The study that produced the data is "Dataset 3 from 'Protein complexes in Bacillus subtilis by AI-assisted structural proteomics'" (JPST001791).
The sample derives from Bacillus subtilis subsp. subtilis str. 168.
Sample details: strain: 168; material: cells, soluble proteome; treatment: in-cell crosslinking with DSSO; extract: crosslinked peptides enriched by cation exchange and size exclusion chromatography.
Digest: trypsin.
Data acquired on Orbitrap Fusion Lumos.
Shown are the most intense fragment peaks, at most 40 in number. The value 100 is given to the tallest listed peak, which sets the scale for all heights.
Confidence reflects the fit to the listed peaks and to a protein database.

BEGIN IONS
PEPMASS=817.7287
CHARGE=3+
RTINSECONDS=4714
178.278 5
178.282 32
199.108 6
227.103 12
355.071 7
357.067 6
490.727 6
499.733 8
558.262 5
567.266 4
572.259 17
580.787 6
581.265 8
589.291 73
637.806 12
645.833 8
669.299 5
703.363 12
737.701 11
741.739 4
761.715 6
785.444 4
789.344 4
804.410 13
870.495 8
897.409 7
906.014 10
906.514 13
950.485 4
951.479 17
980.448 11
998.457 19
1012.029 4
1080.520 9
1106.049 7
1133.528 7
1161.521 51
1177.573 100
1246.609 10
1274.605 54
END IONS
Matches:
#1 SRFDYIDTYLPEFTAENLEK (confidence 0.90)
Formula: C112H163N25O37; Mass error: +0.0 ppm; Share of listed intensity explained: 77%; From protein: SPbeta prophage-derived uncharacterized protein YorG (yorG, O31907); Observed mass: 2450.164 Da
Fragment assignments: 199.108 is int PE-CO, 227.103 is int PE, 490.727 is b8-H2O++, 499.733 is b8++, 572.259 is b9-H2O++, 581.265 is b9++, 589.291 is y10++, 637.806 is b10++, 645.833 is y11++, 669.299 is b5+, 703.363 is y6+, 804.410 is y7+, 897.409 is b7+, 951.479 is y8+, 980.448 is b8-H2O+, 998.457 is b8+, 1080.520 is y9+, 1133.528 is a9+, 1161.521 is b9+, 1177.573 is y10+, 1246.609 is a10+, 1274.605 is b10+